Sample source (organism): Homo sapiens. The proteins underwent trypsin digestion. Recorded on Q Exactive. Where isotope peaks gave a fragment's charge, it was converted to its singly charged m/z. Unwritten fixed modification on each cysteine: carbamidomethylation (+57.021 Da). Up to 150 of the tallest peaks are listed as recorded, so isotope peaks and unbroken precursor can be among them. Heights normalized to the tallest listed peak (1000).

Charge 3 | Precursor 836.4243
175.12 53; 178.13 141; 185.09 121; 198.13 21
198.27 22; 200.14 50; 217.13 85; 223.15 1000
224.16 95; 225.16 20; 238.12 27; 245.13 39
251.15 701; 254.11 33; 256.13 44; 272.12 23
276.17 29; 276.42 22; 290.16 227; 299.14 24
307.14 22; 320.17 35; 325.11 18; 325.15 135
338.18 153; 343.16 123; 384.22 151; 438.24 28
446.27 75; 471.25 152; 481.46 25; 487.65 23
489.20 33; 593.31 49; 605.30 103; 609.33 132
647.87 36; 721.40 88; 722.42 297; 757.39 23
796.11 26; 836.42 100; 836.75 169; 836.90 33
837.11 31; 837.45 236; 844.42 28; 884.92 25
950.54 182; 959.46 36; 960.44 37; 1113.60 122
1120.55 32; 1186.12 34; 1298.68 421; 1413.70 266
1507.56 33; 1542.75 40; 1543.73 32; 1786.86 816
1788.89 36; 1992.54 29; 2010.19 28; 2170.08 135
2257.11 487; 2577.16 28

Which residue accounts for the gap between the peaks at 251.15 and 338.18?
The separation is 87.03, consistent with serine (S) at residue mass 87.03.

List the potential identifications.
* HISPSAKPFEN(deam)GQYLDIYGITR - confident

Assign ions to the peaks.
y_1	175.12
int. SP	185.09
int. AK	200.14
int. PF-CO	217.13
a_2	223.15
a_2 M+1	224.16
a_2 M+2	225.16
int. PSA-H2O	238.12
int. PF	245.13
b_2	251.15
int. SPS-H2O	254.11
int. PSA	256.13
int. SPS	272.12
y_2	276.17
b_3-H2O	320.17
b_3	338.18
int. SPSA	343.16
int. PSAK	384.22
y_4	446.27
int. PFEN(deam)	489.20
b_6	593.31
b_11++	605.30
y_5	609.33
b_7	721.40
y_6	722.42
precursor+++	836.42
precursor+++ M+1	836.75
b_16-NH3++	884.92
y_8	950.54
y_9	1113.60
y_20-NH3++	1120.55
y_11	1298.68
y_12	1413.70
y_13	1542.75
y_15	1786.86
y_19	2170.08
y_20	2257.11